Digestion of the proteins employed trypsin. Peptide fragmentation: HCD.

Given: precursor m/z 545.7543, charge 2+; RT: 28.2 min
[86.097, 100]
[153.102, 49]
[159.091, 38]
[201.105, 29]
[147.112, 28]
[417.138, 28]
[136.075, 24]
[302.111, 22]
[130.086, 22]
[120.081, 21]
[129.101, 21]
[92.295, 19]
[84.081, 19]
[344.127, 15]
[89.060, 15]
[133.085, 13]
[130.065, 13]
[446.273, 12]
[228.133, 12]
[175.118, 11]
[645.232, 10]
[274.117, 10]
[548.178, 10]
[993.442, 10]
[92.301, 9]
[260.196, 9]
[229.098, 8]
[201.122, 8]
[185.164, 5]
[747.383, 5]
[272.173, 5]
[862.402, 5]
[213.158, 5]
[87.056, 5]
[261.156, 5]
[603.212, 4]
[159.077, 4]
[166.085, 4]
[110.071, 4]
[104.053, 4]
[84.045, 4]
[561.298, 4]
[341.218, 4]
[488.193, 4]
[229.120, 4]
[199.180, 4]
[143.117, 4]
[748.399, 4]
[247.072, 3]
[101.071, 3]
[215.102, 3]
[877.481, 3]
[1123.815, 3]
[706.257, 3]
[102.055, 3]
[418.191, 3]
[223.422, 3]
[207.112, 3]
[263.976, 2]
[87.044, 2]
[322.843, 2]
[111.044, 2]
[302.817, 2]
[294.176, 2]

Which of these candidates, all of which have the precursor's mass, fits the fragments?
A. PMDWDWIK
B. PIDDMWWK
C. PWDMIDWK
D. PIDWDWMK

A

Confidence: firm, 99%
Matched peaks: 86.10: immonium L/I | 159.09: immonium W | 201.11: a(2) | 147.11: y(1) | 417.14: int(DWD) | 302.11: int(DW) | 130.09: y(1)-NH3 | 129.10: y(1)-H2O | 84.08: immonium K-NH3 | 344.13: b(3) | 446.27: y(3) | 645.23: b(5) | 274.12: int(DW-CO) | 548.18: int(MDWD) | 993.44: y(7) | 260.20: y(2) | 229.10: b(2) | 747.38: y(5) | 862.40: y(6) | 603.21: int(DWDW) | 104.05: immonium M | 561.30: y(4) | 488.19: int(WDW) | 247.07: int(MD)